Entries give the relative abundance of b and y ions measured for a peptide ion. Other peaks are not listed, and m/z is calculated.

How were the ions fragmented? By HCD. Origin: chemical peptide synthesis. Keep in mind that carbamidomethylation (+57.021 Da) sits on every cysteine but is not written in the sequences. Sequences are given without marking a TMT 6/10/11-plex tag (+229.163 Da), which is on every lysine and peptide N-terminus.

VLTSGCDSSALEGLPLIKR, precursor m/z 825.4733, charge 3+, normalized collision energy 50
329.239 | 100 (b1)
442.323 | 66 (b2)
175.119 | 57 (y1)
543.370 | 49 (b3)
687.424 | 37 (b5)
630.402 | 31 (b4)
962.481 | 20 (b7)
855.598 | 14 (y5)
532.377 | 9 (y2)
847.455 | 9 (b6)
428.303 | 6 (y5(2+))
1025.703 | 6 (y7)
1049.513 | 6 (b8)
645.461 | 3 (y3)
1136.546 | 3 (b9)
1154.746 | 3 (y8)

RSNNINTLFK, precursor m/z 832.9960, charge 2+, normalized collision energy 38
376.276 | 100 (y1)
523.344 | 48 (y2)
386.271 | 32 (b1)
636.428 | 25 (y3)
737.476 | 18 (y4)
851.519 | 18 (y5)
515.286 | 16 (b7(2+))
1279.721 | 16 (y9)
1289.716 | 13 (b9)
464.762 | 11 (b6(2+))
928.516 | 10 (b6)
1142.648 | 10 (b8)
587.346 | 9 (b3)
701.389 | 9 (b4)
473.303 | 8 (b2)
571.828 | 8 (b8(2+))
814.473 | 8 (b5)
1029.564 | 8 (b7)

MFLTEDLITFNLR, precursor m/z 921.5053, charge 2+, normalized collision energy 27
966.480 | 100 (b6)
876.530 | 83 (y7)
361.211 | 61 (b1)
621.363 | 41 (b3)
508.279 | 35 (b2)
1192.649 | 30 (b8)
1221.647 | 30 (y10)
1481.800 | 28 (y12)
175.119 | 26 (y1)
1334.731 | 22 (y11)
991.557 | 20 (y8)
1079.564 | 20 (b7)
288.203 | 15 (y2)
722.411 | 15 (b4)
763.446 | 15 (y6)
650.362 | 13 (y5)
1120.600 | 13 (y9)

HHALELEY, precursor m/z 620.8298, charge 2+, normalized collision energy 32
409.230 | 100 (b5(2+))
465.772 | 30 (b6(2+))
530.293 | 24 (b7(2+))
344.708 | 19 (b4(2+))
817.452 | 15 (b5)
575.325 | 14 (b3)
688.409 | 11 (b4)
504.288 | 10 (b2)
367.229 | 8 (b1)
930.536 | 5 (b6)
182.081 | 4 (y1)
311.124 | 3 (y2)
1059.578 | 2 (b7)
424.208 | 1 (y3)

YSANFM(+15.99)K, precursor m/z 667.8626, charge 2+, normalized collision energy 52
393.234 | 100 (b1)
480.266 | 82 (b2)
376.276 | 49 (y1)
551.303 | 44 (b3)
665.346 | 43 (b4)
523.311 | 29 (y2)
784.422 | 26 (y4)
812.414 | 4 (b5)

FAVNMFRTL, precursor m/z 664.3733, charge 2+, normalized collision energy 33
548.302 | 100 (b7(2+))
661.387 | 80 (b4)
792.428 | 60 (b5)
377.239 | 53 (b1)
951.508 | 53 (y8)
448.276 | 47 (b2)
547.344 | 40 (b3)
233.150 | 27 (y2)
598.826 | 27 (b8(2+))
880.471 | 27 (y7)
939.496 | 27 (b6)
781.403 | 20 (y6)
132.102 | 7 (y1)
389.251 | 7 (y3)
536.319 | 7 (y4)
667.360 | 7 (y5)

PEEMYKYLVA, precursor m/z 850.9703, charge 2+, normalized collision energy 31
756.912 | 100 (b8(2+))
806.446 | 72 (b9(2+))
700.370 | 54 (b7(2+))
618.839 | 29 (b6(2+))
585.308 | 18 (b3)
456.266 | 15 (b2)
716.349 | 9 (b4)
879.412 | 7 (b5)
822.529 | 5 (y5)
985.592 | 5 (y6)
1245.675 | 5 (y8)
1116.632 | 3 (y7)
189.123 | 2 (y2)

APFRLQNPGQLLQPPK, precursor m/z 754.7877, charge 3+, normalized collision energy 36
570.381 | 100 (y3)
669.878 | 68 (b10(2+))
726.420 | 56 (b11(2+))
376.276 | 48 (y1)
473.328 | 45 (y2)
846.991 | 43 (b13(2+))
782.962 | 36 (b12(2+))
285.694 | 18 (y3(2+))
301.207 | 18 (b1)
981.578 | 13 (y15(2+))
1056.615 | 10 (b7)
528.811 | 9 (b7(2+))
605.848 | 9 (b9(2+))
1692.975 | 9 (b13)
698.440 | 8 (y4)
1338.748 | 7 (b10)
237.168 | 6 (y2(2+))
811.524 | 6 (y5)
1564.916 | 6 (b12)
1210.689 | 4 (b9)
1451.832 | 4 (b11)
351.218 | 3 (b4(2+))
577.338 | 3 (b8(2+))
924.608 | 3 (y6)
942.572 | 3 (b6)
471.790 | 2 (b6(2+))
701.430 | 2 (b4)
1206.741 | 2 (y9)
545.328 | 1 (b3)
814.514 | 1 (b5)

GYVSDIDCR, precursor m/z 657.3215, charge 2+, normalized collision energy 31
335.150 | 100 (y2)
979.493 | 76 (b7)
751.382 | 34 (b5)
563.261 | 18 (y4)
549.323 | 7 (b3)
450.255 | 6 (b2)
175.119 | 5 (y1)
864.466 | 5 (b6)
287.192 | 3 (b1)
636.355 | 3 (b4)
765.320 | 3 (y6)
1139.524 | 3 (b8)
1027.451 | 2 (y8)